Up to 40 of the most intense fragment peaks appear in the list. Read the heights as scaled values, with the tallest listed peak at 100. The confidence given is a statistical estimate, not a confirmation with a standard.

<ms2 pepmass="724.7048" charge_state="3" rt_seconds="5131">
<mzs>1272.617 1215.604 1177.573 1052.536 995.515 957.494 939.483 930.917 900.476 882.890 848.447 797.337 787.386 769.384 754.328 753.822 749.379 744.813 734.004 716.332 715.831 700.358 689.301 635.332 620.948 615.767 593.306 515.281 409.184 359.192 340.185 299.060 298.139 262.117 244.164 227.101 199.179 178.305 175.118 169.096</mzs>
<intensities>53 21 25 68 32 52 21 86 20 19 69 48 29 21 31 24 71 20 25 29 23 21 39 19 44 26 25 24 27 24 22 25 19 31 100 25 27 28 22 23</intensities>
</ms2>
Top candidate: DK[Carbamidomethyl]ITGQSLGYGFVNYIDPK
Probability: 15%
Not ruled out: [Carbamidomethyl]-DKITGQSLGYGFVNYIDPK (confidence 15%); D[Carbamidomethyl]KITGQSLGYGFVNYIDPK (confidence 10%)
These differ only in where the modification sits.
Observed mass: 2171.093 Da
Peak assignments (first sequence): 244.16 (y_2), 749.38 (y_6), 848.45 (y_7), 1052.54 (y_9), 1272.62 (y_11), 957.49 (b_9), 995.52 (y_8), 787.39 (b_7), 1177.57 (b_11), 359.19 (y_3), 515.28 (b_4), 769.38 (b_14^2+), 1215.60 (y_10), 700.36 (b_6), 939.48 (b_9-H2O), 900.48 (b_8), 635.33 (y_5)

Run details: Organism(s): Homo sapiens. For digestion, trypsin was used. The measurements used Orbitrap Fusion Lumos as the mass spectrometer and HCD for fragmentation.